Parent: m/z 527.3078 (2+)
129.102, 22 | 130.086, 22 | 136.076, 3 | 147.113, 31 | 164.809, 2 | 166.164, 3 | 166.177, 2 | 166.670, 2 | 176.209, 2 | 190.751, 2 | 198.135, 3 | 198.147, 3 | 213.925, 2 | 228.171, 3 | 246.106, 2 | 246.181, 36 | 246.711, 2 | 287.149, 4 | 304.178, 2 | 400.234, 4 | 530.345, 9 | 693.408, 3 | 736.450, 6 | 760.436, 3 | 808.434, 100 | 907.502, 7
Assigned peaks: y1-H2O (129.102), y1-NH3 (130.086), imm. Y (136.076), y1 (147.113), y2-H2O (228.171), y2 (246.181), b2-NH3 (287.149), b2 (304.178), b3-NH3 (400.234), b4 (530.345), b5 (693.408), b6 (808.434), b7 (907.502)
Leading candidate: FRLIYDVK
Probability correct: 0.99
Other candidates: -
Modified residues: none; Mass error: -0.8 ppm; Intensity explained: 87%; From protein: 40S ribosomal protein S4 (LOC113495374, A0A7E5VNH5); Organism: Trichoplusia ni; Precursor neutral mass: 1052.601 Da; Termini: one end was not made by the enzyme; Order taken from the database: F1-R2

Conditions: The specimen is from Trichoplusia ni. Conditions of this sample: strain: High Five cells; material: purified recombinant human UBR4/KCMF1/CALM1 complex with copurified insect proteins; extract: HisTrap affinity and size-exclusion purification. Digestion protease: trypsin. Measured on Orbitrap Exploris 480 (HCD).